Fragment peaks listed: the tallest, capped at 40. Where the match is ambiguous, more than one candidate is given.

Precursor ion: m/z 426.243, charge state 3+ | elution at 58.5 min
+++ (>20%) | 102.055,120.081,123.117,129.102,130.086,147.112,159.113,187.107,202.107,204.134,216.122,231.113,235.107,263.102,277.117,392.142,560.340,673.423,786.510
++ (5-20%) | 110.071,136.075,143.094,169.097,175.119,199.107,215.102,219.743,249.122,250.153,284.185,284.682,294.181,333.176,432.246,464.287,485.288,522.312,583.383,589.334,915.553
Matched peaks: 147.11 is y1 | 204.13 is y2 | 333.18 is y3 | 432.25 is y4 | 560.34 is y5 | 673.42 is y6 | 786.51 is y7 | 915.55 is y8 | 589.33 is y10(2+) | 215.10 is b2 | 129.10 is y1-H2O | 130.09 is y1-NH3 | 187.11 is a2 | 392.14 is DFE internal | 102.06 is imm E | 120.08 is imm F
Sequence: VDFELIKVEGK
How sure: 0.99
Modified residues: none; Formula: C59H97N13O18; Calculated mass: 1275.7075 Da; Intensity explained: 51%; Cleavages seen: 10 of 10; Organism: Homo sapiens; Termini: one end was not made by the enzyme; Stretches of unproven order: none

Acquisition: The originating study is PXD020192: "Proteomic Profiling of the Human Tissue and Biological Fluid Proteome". The biological material was derived from Homo sapiens. Sample conditions: material: frontal cortex; clinical group: normal. Protease: trypsin. The instrument was Q Exactive HF, and the fragmentation method was HCD.